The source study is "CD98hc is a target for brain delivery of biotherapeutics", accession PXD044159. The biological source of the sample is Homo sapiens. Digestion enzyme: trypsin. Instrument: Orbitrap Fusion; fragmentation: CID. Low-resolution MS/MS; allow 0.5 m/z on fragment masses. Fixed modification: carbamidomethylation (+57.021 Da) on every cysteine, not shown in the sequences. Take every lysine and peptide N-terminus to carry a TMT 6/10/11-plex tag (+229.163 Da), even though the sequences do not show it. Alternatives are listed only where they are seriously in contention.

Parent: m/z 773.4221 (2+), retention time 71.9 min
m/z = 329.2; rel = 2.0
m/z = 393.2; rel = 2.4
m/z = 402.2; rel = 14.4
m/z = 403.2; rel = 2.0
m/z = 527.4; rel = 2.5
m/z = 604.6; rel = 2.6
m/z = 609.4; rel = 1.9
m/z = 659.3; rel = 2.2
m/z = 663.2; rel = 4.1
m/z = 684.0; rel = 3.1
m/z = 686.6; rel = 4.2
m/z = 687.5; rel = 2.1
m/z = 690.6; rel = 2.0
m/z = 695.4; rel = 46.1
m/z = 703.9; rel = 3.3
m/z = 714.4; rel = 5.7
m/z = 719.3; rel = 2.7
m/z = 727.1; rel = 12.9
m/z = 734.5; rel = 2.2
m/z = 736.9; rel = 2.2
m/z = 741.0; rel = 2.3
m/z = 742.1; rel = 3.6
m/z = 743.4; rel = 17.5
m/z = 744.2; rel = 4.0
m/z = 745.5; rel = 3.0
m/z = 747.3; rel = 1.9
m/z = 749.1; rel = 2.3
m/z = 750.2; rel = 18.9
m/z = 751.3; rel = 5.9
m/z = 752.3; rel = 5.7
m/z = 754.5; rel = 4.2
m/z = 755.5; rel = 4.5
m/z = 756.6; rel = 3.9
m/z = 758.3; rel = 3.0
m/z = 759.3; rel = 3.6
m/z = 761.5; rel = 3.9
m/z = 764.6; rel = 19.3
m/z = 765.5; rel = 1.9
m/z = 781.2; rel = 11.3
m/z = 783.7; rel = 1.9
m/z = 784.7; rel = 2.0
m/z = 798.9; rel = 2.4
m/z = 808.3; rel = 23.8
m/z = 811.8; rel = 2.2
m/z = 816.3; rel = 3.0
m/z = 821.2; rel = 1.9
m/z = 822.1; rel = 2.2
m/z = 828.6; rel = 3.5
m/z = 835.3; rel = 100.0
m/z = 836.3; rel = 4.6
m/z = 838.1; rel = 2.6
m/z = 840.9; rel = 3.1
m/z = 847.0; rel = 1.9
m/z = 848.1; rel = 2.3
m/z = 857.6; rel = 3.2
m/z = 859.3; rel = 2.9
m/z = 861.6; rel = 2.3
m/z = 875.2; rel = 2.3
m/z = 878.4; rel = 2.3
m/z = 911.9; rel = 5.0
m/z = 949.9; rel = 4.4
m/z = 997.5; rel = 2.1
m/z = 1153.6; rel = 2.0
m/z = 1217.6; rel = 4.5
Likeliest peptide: YFFTSVSRPGR
Assignment confidence: high, 90%
Modified residues: only the fixed ones
Molecular formula: C69[13C]4H109N18[15N]O18
Monoisotopic mass: 1544.8303 Da
Error: -0.4 ppm
Observed mass: 1544.830 Da
Order taken from the database: F2-T4, S5-R8, P9-R11
Explained peaks: 329.2 y3, 393.2 b1, 659.3 a3, 758.3 y7, 764.6 parent-H2O++, 857.6 b5-H2O, 1153.6 y10, 1217.6 b8